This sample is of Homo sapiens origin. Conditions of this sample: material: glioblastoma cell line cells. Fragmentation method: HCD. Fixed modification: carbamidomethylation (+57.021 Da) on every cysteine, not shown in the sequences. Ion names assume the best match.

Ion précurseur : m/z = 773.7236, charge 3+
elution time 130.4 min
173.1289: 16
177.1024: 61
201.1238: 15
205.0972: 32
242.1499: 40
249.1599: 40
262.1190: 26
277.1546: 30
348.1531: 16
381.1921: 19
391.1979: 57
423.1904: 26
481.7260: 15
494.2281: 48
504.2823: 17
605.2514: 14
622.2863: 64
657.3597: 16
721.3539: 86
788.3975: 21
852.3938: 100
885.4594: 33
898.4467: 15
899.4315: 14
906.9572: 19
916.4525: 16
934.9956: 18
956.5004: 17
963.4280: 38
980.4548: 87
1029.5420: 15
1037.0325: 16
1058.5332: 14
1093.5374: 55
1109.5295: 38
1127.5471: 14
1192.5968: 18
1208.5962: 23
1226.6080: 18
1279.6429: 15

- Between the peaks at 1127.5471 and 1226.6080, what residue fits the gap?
  Observed 99.0609, residue mass 99.0684, matched to valine (V).

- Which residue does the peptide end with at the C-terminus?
  K, that is, lysine.

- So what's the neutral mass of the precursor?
  It comes to 2318.149 Da, via (m/z − 1.00728) × 3.

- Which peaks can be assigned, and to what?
  y7 (852.3938), y8 (980.4548), y6 (721.3539), y5 (622.2863), b3 (391.1979), y9 (1093.5374), y4 (494.2281), a2 (249.1599), int LQ (242.1499), b11-18 (1109.5295), y8-17 (963.4280), b2 (277.1546), y3 (423.1904), b12-18 (1208.5962), y7-64 (788.3975), b12 (1226.6080), y10 (1192.5968), b4 (504.2823), y8-64 (916.4525), y6-64 (657.3597), y9-64 (1029.5420), y8-18^2 (481.7260), y11 (1279.6429), b11 (1127.5471), y17-18^2 (899.4315)

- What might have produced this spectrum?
  IYNLGTGTGYSVLQMVQAM(+15.99)EK
Probability correct: 0.99

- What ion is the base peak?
  m/z 852.3938 is identified as y7, representing the last 7 residues (MVQAMEK), charge 1+.

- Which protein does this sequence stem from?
  UDP-glucose 4-epimerase (GALE, Q14376), residues 266 to 286.

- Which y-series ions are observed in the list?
  y3, y4, y5, y6, y7, y8, y9, y10 and y11.